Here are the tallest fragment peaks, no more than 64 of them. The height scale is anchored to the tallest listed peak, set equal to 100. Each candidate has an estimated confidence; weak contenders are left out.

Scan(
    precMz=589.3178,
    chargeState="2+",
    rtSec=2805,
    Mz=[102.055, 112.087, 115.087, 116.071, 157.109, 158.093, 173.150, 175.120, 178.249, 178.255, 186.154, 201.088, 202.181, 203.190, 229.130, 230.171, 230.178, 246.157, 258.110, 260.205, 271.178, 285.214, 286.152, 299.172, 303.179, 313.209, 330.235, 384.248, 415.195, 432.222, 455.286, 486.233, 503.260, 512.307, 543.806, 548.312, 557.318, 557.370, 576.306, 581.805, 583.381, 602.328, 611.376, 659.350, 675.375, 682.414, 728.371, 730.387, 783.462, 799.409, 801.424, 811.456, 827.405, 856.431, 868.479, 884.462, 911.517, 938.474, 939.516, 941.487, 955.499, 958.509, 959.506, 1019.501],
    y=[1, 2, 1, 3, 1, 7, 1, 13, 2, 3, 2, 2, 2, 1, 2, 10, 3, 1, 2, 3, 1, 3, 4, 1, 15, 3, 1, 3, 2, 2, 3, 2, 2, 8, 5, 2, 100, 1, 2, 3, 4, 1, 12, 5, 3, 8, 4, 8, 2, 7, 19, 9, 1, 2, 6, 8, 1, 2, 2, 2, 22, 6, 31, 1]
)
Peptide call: (+229.16)-M(+15.99)AAGVAEGAR 0.99
Mods: a TMT 6/10/11-plex tag on the N-terminus and oxidation on M1
Molecular formula: C45[13C]4H85N14[15N]O16S
Protein: Flavodoxin (Dhaf_0741, B8FW19)
Species: Desulfitobacterium hafniense
Observed mass: 1176.621 Da
Ion assignments:
102.055  imm. E
112.087  imm. R-NH3
157.109  y1-H2O
158.093  y1-NH3
175.120  y1
229.130  y2-NH3
230.171  whole tag
246.157  y2
258.110  AEG internal
286.152  y3-NH3
299.172  AAGV internal
303.179  y3
384.248  b2-CH4SO
415.195  y4-NH3
432.222  y4
455.286  b3-CH4SO
486.233  y5-NH3
503.260  y5
512.307  b4-CH4SO
548.312  a4
557.318  p-CH4SO++
576.306  b4
602.328  y6
611.376  b5-CH4SO
659.350  y7
675.375  b5
682.414  b6-CH4SO
730.387  y8
801.424  y9
811.456  b7-CH4SO
868.479  b8-CH4SO
939.516  b9-CH4SO

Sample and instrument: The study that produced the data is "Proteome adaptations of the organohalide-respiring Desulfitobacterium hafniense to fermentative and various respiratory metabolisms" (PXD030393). Sampled organism(s): Desulfitobacterium hafniense DCB-2. The sample: strain: DCB-2; material: cells; extract: OFF-Gel peptide fraction; fraction: 06. Digest: trypsin. Measured on Orbitrap Fusion Lumos (HCD).